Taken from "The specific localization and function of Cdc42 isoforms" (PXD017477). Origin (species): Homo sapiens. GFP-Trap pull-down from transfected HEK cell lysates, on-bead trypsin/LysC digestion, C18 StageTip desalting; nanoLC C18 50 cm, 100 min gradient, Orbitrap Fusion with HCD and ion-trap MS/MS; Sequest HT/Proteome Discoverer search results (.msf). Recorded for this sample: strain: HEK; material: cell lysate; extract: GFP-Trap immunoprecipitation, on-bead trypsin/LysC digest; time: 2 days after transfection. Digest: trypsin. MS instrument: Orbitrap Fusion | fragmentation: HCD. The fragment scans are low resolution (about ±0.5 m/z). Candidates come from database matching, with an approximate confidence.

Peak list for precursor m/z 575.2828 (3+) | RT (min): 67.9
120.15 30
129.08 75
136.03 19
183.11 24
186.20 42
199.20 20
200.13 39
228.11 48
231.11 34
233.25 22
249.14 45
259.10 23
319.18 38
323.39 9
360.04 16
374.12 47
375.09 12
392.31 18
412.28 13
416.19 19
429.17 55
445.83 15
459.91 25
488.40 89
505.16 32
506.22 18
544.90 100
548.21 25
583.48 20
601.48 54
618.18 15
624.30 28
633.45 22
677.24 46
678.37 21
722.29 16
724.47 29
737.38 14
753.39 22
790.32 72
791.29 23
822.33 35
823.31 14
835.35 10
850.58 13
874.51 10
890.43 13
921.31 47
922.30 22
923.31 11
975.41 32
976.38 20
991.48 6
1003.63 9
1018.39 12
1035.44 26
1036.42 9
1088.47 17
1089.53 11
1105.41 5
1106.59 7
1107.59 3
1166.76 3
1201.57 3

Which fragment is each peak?
319.18 [y3 +GSR]; 548.21 [y5 +ND]; 677.24 [y6 +E]; 790.32 [y7 +L]; 459.91 [y8++ +K]; 975.41 [y9 +G]; 488.40 [y9++]; 1088.47 [y10 +L]; 544.90 [y10++]; 1201.57 [y11 +I]; 601.48 [y11++]; 724.47 [y13++ +DM]; 416.19 [y4-H2O]; 259.10 [b2-H2O]; 374.12 [b3-H2O]; 505.16 [b4-H2O]; 618.18 [b5-H2O]; 249.14 [a2]; 120.15 [imm F]; 375.09 [b3-H2O isotope]; 678.37 [y6 isotope]; 791.29 [y7 isotope]; 976.38 [y9 isotope]; 1089.53 [y10 isotope]

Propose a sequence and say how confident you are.
EFDMILGKLENDGSR, probability 99%

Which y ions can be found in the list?
y3, y5, y6, y7, y8, y9, y10, y11 and y13.